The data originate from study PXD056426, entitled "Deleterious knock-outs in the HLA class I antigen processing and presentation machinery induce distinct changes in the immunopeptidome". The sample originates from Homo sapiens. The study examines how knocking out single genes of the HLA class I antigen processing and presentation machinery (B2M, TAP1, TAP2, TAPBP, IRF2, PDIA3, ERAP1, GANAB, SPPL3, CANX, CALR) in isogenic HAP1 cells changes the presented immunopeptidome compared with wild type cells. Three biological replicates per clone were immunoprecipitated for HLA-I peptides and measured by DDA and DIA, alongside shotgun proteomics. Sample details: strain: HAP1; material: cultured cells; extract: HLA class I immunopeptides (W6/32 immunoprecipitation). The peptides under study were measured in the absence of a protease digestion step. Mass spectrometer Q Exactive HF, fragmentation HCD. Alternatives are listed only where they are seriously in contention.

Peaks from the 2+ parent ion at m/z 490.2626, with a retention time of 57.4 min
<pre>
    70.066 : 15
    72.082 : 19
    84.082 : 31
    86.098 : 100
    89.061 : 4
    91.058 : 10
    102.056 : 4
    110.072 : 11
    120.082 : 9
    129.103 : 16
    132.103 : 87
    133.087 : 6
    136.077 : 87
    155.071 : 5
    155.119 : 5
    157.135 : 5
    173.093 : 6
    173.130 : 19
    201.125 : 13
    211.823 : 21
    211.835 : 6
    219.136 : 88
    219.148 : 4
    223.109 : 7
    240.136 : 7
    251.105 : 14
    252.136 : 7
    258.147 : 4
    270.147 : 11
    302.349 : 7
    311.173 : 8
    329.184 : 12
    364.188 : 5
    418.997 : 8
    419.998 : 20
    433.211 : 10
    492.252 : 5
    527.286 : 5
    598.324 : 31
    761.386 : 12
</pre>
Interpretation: KEAPTAYSL, 99%
Modified residues: none; Molecular formula: C44H70N10O15; Explained intensity: 76%; Backbone bonds with an ion: 6 of 8; Source protein: Amidophosphoribosyltransferase (PPAT, Q06203); Order not shown by the fragments: K1-E2, P4-T5
Fragment matches: 70.066 [Imm-P] | 84.082 [Imm-K-NH3] | 86.098 [Imm-L/I] | 102.056 [Imm-E] | 132.103 [y1] | 136.077 [Imm-Y] | 173.093 [internal TA] | 201.125 [y2-H2O] | 219.136 [y2] | 223.109 [internal YS-CO] | 240.136 [b2-H2O] | 251.105 [internal YS] | 252.136 [internal APT-H2O] | 258.147 [b2] | 270.147 [internal APT] | 311.173 [b3-H2O] | 329.184 [b3] | 364.188 [y3-H2O] | 433.211 [internal PTAY] | 527.286 [b5] | 598.324 [b6] | 761.386 [b7]